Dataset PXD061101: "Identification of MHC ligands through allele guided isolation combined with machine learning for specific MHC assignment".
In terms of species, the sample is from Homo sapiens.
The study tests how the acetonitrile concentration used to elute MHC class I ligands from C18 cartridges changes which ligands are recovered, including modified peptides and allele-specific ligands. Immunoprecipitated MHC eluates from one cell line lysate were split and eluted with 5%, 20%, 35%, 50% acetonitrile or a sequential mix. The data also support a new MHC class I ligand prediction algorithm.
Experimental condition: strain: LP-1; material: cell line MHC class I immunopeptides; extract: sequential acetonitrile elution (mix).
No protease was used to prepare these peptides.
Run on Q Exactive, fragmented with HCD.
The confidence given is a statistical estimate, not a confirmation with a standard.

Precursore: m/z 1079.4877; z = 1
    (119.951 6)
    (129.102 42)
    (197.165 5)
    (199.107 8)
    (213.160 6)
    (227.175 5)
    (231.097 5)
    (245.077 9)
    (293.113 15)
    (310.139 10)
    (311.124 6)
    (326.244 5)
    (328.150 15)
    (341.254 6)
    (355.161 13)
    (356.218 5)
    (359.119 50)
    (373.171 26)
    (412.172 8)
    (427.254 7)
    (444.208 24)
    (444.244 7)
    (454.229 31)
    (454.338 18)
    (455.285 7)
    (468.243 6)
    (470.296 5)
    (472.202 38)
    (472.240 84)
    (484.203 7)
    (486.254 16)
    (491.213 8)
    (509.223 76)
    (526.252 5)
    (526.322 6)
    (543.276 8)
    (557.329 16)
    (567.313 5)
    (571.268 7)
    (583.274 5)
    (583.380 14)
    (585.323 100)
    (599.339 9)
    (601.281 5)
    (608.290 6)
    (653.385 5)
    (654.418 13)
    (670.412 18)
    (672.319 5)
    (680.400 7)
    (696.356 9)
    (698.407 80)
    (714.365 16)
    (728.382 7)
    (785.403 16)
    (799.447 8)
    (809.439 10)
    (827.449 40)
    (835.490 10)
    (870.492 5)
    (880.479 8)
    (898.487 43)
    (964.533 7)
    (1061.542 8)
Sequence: DENIVPTEY
Estimated confidence: 0.99
PTMs: none | Calculated mass: 1078.4819 Da | Mass error: -1.3 ppm | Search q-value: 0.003 | Taxon: Homo sapiens | Measured neutral mass: 1078.480 Da
Peaks accounted for:
ion	m/z
b2	245.077
y2-H2O	293.113
y2	311.124
b3	359.119
y3	412.172
a4	444.208
b4	472.202
y4-H2O	491.213
y4	509.223
a5	543.276
b5	571.268
y5	608.290